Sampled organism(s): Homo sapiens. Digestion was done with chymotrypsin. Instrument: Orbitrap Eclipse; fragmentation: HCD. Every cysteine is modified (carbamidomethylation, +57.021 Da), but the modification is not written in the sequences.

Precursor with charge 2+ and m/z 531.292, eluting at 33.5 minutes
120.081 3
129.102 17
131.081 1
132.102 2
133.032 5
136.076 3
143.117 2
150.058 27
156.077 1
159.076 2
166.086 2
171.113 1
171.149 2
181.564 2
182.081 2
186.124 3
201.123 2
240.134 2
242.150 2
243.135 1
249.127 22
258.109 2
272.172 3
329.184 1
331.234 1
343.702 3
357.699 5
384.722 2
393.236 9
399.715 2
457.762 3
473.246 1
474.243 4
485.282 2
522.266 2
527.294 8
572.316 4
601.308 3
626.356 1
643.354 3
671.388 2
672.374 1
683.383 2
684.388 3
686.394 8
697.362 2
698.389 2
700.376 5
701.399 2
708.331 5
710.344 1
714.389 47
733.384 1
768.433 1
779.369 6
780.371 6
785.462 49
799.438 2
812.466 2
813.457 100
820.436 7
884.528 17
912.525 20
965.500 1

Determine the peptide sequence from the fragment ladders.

Precursor m/z = 531.292, charge = 2+, neutral mass = 1060.569 Da.

y ions read from the C-terminal end; the starting point is water plus a proton (19.018):
y1 150.058: +131.040 = M
y2 249.127: +99.069 = V
y? 820.436: +571.309 = a stretch of undetermined residues
What is left from the last y ion to MH+: 241.14 = a gap consistent with L/I + Q

b fragments, read from the N-terminus, starting with one proton (1.007):
b2 242.150: +241.143 = a gap consistent with L/I + Q
b3 329.184: +87.034 = S
b4 485.282: +156.098 = R
b5 572.316: +87.034 = S
b6 643.354: +71.038 = A
b7 714.389: +71.035 = A
b8 813.457: +99.068 = V
b9 912.525: +99.068 = V
Mass difference, last b ion to MH+ minus H2O: 131.04 = M

Together the steps give [241.143]SRSAAVVM, with each open stretch written as its mass.

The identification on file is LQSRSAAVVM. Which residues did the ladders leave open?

- LQ: calculated 241.143, observed 241.143
Calculated mass 1060.570 Da; observed 1060.569 Da.

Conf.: almost certain, 99%
Annotation: b8+ = 813.457, a8+ = 785.462, b7+ = 714.389, y1+ = 150.058, y2+ = 249.127, b9+ = 912.525, a9+ = 884.528, a7+ = 686.394, y8+ = 820.436, b7++ = 357.699, b5+ = 572.316, b6+ = 643.354, b4+ = 485.282, b7-NH3+ = 697.362, internal-SA = 159.076, b2+ = 242.150, internal-AV-CO = 143.117, internal-AV = 171.113, b3+ = 329.184, internal-SA-CO = 131.081